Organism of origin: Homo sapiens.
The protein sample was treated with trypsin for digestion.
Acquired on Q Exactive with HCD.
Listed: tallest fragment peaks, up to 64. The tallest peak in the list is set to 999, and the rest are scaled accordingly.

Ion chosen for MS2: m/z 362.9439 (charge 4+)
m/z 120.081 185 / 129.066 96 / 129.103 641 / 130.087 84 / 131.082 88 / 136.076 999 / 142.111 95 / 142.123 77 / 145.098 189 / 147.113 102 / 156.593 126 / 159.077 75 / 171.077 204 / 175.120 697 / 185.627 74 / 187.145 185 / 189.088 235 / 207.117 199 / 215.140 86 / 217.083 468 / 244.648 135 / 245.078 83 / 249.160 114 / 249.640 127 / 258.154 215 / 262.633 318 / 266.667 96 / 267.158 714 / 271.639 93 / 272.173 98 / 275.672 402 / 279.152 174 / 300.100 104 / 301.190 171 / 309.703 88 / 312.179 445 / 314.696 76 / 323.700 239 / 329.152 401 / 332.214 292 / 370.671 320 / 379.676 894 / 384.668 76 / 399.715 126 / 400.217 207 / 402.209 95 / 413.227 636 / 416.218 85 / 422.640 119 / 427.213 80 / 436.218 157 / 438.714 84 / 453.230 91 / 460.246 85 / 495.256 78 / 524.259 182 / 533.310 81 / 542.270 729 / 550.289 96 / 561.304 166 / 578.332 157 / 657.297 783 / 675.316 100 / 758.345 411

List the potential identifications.
KKGTYLTDETHR [very high]

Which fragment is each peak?
y1 +R 175.120
y2 +H 312.179
y2(2+) 156.593
y3 +T 413.227
y3(2+) 207.117
y4 +E 542.270
y4(2+) 271.639
y5 +D 657.297
y5(2+) 329.152
y6 +T 758.345
y6(2+) 379.676
y7(2+) +L 436.218
b2(2+) +KK 129.103
b5 +GTY 578.332
y4-H2O 524.259
y4-H2O(2+) 262.633
y6-H2O(2+) 370.671
y7-H2O(2+) 427.213
b5-NH3 561.304
GT-CO internal 131.082
GT internal 159.077
LT-CO internal 187.145
TD-CO internal 189.088
LT internal 215.140
TD internal 217.083
DE internal 245.078
immonium Y 136.076

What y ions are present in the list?
y1, y2, y3, y4, y5, y6 and y7.

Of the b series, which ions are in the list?
b2 and b5.